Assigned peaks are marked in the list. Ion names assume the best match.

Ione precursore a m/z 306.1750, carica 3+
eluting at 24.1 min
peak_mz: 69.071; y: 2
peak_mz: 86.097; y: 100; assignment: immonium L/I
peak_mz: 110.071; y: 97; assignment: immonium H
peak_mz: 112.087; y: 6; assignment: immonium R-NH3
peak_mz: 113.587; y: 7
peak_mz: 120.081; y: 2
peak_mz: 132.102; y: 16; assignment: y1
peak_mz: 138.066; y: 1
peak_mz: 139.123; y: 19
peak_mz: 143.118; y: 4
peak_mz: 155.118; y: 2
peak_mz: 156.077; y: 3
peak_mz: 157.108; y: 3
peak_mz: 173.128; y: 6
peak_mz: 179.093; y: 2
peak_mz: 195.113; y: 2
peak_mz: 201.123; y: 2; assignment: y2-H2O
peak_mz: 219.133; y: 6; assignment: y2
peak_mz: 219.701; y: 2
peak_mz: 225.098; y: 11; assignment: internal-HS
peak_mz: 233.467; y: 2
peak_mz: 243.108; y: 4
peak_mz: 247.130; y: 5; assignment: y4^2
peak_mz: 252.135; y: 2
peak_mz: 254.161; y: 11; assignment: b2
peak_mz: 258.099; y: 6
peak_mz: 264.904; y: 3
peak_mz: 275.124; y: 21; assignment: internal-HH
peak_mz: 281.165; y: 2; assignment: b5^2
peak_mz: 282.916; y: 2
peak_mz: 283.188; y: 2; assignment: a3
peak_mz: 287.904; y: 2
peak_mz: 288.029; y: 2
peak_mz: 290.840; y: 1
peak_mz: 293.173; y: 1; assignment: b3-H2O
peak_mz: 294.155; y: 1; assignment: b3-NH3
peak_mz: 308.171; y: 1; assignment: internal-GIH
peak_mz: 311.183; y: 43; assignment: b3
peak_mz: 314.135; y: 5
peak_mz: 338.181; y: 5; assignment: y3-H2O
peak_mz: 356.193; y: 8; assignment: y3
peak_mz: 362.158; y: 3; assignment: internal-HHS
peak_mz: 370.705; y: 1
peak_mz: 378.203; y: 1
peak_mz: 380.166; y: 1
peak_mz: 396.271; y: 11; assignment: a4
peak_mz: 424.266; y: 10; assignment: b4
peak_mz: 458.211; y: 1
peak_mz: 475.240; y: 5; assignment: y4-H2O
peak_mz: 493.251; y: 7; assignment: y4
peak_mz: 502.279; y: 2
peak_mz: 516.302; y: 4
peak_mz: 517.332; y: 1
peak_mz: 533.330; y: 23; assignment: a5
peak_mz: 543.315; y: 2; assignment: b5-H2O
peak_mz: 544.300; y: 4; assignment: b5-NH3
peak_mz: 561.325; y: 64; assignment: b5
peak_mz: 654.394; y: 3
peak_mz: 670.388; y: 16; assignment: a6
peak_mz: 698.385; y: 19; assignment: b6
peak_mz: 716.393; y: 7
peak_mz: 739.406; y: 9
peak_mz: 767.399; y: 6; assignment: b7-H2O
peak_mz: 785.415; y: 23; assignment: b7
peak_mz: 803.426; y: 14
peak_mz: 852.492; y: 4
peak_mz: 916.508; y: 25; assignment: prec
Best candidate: RPGIHHSL (99%)
Mods: none; Calculated monoisotopic mass: 915.5039 Da; Precursor mass error: -0.8 ppm; Explained intensity: 81%; Backbone bonds with an ion: 6 of 7; Observed mass: 915.503 Da; Residues whose order the peaks leave open: R1-P2

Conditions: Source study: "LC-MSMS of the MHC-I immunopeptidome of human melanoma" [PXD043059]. The sample was taken from Homo sapiens. The sample: extract: MHC class I immunoprecipitated peptides. Protease treatment was omitted before the peptides were measured. Spectra were acquired on orbitrap.